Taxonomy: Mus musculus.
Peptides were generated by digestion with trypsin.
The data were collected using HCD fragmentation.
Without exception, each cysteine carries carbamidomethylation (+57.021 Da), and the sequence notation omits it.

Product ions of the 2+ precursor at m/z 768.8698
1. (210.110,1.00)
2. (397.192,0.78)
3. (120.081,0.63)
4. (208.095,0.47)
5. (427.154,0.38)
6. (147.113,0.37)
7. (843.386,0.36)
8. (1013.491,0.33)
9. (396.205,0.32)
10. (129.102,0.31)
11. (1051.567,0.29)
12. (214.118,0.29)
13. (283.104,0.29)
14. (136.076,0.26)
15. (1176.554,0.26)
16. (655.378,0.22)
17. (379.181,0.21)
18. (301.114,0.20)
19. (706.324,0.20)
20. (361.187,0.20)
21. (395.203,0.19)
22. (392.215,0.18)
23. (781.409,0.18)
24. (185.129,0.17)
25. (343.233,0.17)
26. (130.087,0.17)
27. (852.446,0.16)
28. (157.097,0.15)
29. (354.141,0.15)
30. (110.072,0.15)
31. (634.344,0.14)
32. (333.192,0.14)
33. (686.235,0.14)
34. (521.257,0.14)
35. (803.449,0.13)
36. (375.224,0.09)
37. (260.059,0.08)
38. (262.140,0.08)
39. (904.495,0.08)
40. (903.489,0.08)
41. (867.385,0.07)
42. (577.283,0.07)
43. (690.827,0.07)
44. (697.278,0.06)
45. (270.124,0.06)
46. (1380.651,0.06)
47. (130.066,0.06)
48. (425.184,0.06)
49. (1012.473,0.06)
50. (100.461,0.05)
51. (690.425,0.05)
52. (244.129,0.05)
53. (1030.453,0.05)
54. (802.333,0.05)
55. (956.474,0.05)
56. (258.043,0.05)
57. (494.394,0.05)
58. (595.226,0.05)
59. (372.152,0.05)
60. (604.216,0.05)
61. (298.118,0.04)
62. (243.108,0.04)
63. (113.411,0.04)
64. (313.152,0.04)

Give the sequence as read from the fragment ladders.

The precursor ion (m/z 768.8698, charge 2+) has a neutral mass of 1535.725 Da.

Starting from water plus a proton (19.018), the y series reads from the C-terminus:
y1 147.113: +128.095 = K
y2 262.140: +115.027 = D
y3 375.224: +113.084 = L/I
y5 577.283: +202.059 = maybe A + M, or D + S; order not shown
y6 706.324: +129.041 = E
y7 843.386: +137.062 = H
y8 956.474: +113.088 = L/I
y9 1013.491: +57.017 = G
y10 1176.554: +163.063 = Y
y12 1380.651: +204.097 = maybe F + G; order not shown
The gap from the last y ion to the whole peptide (MH+) is 156.08, which corresponds to maybe R, or G + V; order not shown

b series, reading in from the N-terminus, initial value a proton (1.007):
b? 157.097: +156.090 = maybe R, or G + V; order not shown
b? 214.118: +57.021 = G
b? 361.187: +147.069 = F

The steps fix [156.090]GFYGLHE[202.059]LDK, where a mass stands for residues that they leave open. L stands for leucine or isoleucine, which have the same mass.

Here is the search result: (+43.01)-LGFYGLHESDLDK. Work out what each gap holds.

- (+43.01)-L: calculated 156.090, observed 156.090
- SD: calculated 202.059, observed 202.059
Total: 1535.726 Da calculated, 1535.725 Da from the precursor.

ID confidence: 85%
Peak assignments: 110.072 H immonium, 120.081 F immonium, 129.102 a1, 130.087 y1-17, 136.076 Y immonium, 147.113 y1, 157.097 b1, 214.118 b2, 244.129 y2-18, 262.140 y2, 333.192 a3, 354.141 HES internal, 361.187 b3, 375.224 y3, 425.184 GFYG internal, 577.283 y5, 690.827 y12(2+), 706.324 y6, 843.386 y7, 956.474 y8, 1013.491 y9, 1176.554 y10, 1380.651 y12